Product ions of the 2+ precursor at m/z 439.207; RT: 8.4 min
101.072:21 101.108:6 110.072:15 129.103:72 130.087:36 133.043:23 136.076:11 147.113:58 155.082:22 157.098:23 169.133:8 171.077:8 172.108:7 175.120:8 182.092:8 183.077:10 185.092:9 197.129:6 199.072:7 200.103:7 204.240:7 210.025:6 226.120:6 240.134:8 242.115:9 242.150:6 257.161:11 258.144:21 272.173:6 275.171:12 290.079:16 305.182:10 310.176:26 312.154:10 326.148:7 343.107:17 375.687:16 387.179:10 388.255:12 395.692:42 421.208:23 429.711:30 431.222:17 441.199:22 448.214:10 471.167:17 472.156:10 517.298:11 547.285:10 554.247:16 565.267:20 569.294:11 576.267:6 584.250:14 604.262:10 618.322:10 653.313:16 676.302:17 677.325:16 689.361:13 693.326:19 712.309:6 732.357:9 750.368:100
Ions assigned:
  147.113 y1
  305.182 y3
  565.267 y5
  693.326 y6
  395.692 y7 2+
  185.092 b2
  129.103 y1-H2O
  130.087 y1-NH3
  676.302 y6-NH3
  387.179 y7-NH3 2+
  157.098 a2
  101.072 imm(Q)
  101.108 imm(K)
Interpretation: SPQMESAK, probability 0.99
Chemical formula: C35H60N10O14S; Share of listed intensity explained: 32%; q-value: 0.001; Measured neutral mass: 876.399 Da; Residues the ladder does not order: M4-E5, S6-A7

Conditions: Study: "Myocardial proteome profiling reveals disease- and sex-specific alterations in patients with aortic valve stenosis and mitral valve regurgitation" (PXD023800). Taxonomy: Homo sapiens. Sample conditions: run type: pooled QC; method: Q Exactive HF-X, label-free data-dependent acquisition, unfractionated. The proteins were cleaved with trypsin. Peptide fragmentation: HCD.